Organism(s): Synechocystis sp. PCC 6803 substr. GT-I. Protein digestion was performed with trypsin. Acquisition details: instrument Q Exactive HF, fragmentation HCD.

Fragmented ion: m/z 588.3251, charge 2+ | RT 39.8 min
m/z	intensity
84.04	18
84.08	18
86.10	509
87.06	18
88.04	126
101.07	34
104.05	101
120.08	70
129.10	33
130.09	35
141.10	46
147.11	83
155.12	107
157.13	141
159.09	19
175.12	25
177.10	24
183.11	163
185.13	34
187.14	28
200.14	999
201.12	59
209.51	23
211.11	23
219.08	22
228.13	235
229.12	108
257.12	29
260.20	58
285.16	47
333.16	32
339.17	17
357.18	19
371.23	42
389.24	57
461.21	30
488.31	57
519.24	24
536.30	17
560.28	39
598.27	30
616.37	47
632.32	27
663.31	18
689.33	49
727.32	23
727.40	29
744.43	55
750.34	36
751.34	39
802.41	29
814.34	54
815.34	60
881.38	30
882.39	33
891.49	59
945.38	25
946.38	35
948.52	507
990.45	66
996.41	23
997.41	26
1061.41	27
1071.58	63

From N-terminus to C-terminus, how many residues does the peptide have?
10 residues in total.

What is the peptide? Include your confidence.
NIGFQQVEIK [99%]

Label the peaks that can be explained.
{"y1 +K": 147.11, "y2 +I": 260.20, "y3 +E": 389.24, "y4 +V": 488.31, "y5 +Q": 616.37, "y6 +Q": 744.43, "y7 +F": 891.49, "y8 +G": 948.52, "b2 +NI": 228.13, "b3 +G": 285.16, "b5 +FQ": 560.28, "y1-18": 129.10, "y1-17": 130.09, "y3-18": 371.23, "y6-17": 727.40, "b2-17": 211.11, "a1": 87.06, "a2": 200.14, "VE-28 internal": 201.12, "VE internal": 229.12, "QQ internal": 257.12, "GFQ internal": 333.16, "QVE-18 internal": 339.17, "QVE internal": 357.18, "GFQQ internal": 461.21, "immonium E-18": 84.04, "immonium K-17": 84.08, "immonium L/I": 86.10, "immonium Q": 101.07, "immonium F": 120.08}

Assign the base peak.
Ion a2 is the peak at m/z 200.14: the first 2 residues (NI), charge 1+, minus CO.